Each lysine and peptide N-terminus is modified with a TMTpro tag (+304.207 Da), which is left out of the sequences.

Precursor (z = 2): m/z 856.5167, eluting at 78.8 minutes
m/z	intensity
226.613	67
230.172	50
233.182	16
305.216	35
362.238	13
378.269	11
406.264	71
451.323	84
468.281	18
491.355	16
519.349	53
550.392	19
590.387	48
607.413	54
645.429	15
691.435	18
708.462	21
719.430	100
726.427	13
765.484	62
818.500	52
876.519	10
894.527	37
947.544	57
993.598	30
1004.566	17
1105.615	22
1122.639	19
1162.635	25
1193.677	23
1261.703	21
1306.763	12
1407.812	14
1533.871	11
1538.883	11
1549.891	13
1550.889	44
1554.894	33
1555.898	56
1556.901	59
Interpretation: TIAEVEGTGVK (prob. 99%)
Mods: only the fixed ones; Elemental formula: C63[13C]14H132N14[15N]4O24; Theoretical neutral mass: 1711.0013 Da; Precursor error: +10.2 ppm; Protein's organism: Mus musculus; Neutral mass: 1711.019 Da
Matched peaks:
- 305.22: intact tag
- 378.27: a1
- 406.26: b1
- 451.32: y1
- 491.36: a2
- 519.35: b2
- 550.39: y2
- 590.39: b3
- 607.41: y3
- 691.44: y4-17
- 708.46: y4
- 719.43: b4
- 765.48: y5
- 818.50: b5
- 876.52: y6-18
- 894.53: y6
- 947.54: b6
- 993.60: y7
- 1004.57: b7
- 1105.62: b8
- 1122.64: y8
- 1162.64: b9
- 1193.68: y9
- 1261.70: b10
- 1306.76: y10

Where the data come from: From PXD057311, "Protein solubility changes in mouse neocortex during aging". The sample is from Mus musculus. Recorded for this sample: run type: fraction series; material: neocortex; fraction: basic pH fraction 64. Protease used: trypsin. MS2 spectra: HCD, acquired on Orbitrap Exploris 480.